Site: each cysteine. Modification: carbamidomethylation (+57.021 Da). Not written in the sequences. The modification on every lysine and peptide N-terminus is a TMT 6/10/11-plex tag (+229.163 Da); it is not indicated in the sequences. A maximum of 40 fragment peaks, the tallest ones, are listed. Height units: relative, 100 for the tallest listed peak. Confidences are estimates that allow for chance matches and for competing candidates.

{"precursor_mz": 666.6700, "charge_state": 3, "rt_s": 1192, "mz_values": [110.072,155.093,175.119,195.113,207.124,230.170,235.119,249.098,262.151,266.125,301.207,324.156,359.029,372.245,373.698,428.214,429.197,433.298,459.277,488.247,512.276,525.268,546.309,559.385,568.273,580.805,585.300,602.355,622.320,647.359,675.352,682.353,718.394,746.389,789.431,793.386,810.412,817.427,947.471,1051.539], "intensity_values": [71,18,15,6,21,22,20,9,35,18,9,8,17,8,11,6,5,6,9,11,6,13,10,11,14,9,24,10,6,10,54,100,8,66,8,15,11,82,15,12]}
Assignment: AASSEAAPHHQPPPESR
Match confidence: strong
Modified residues: only the fixed ones
Formula: C82[13C]4H133N26[15N]O28
Theoretical neutral mass: 1996.9918 Da
Precursor mass error: -1.8 ppm
Explained intensity: 84%
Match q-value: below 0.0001
Protein: Striated muscle-specific serine/threonine-protein kinase (Speg, Q62407)
Position in protein: 2112-2128
Species: Mus musculus
Order not shown by the fragments: P8-H9, P14-E15
Ions assigned: 682.353 y(6) | 817.427 b(7) | 110.072 immonium H | 746.389 b(6) | 675.352 b(5) | 262.151 y(2) | 585.300 y(5) | 230.170 whole tag | 207.124 int(PH-CO) | 235.119 int(PH) | 266.125 int(HQ) | 947.471 y(8) | 793.386 y(7)-NH3 | 175.119 y(1) | 568.273 y(5)-NH3 | 1051.539 b(9) | 810.412 y(7) | 488.247 y(4) | 647.359 a(5) | 546.309 b(4) | 301.207 b(1) | 459.277 b(3) | 372.245 b(2) | 789.431 a(7) | 718.394 a(6) | 324.156 int(PPE) | 195.113 int(PP)

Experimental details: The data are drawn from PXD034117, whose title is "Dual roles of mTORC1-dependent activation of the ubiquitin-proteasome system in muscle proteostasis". Biological source: Mus musculus. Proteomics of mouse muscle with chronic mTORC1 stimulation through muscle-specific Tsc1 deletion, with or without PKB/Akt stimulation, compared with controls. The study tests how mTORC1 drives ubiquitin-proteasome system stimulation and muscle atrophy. Sample conditions: material: skeletal muscle. Proteolysis was carried out with trypsin. Spectra were acquired on Q Exactive HF.